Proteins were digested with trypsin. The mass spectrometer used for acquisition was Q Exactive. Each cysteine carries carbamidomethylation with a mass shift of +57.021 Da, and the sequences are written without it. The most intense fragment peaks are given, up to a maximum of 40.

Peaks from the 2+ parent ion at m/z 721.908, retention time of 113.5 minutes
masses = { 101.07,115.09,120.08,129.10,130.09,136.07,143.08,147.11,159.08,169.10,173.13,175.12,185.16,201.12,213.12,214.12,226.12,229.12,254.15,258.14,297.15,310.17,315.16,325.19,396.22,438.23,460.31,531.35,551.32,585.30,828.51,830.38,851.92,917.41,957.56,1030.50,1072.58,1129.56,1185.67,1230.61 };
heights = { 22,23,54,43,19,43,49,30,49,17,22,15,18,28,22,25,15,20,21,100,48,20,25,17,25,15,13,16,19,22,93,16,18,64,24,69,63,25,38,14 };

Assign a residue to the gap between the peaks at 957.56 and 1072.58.
The residue mass of aspartate (D) is 115.03, which matches the gap of 115.02.

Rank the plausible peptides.
TGVLDEPSIATVLK (0.99)

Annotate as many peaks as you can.
m/z 129.10: y1-H2O+
m/z 130.09: y1-NH3+
m/z 147.11: y1+
m/z 159.08: b2+
m/z 258.14: b3+
m/z 460.31: y4+
m/z 531.35: y5+
m/z 828.51: y8+
m/z 957.56: y9+
m/z 1072.58: y10+
m/z 1185.67: y11+

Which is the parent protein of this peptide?
Serine/threonine-protein kinase OSR1 (LOC115570174, A0A671XS61), residues 147 to 160.

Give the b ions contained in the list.
b2 and b3.

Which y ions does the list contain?
y1, y4, y5, y8, y9, y10 and y11.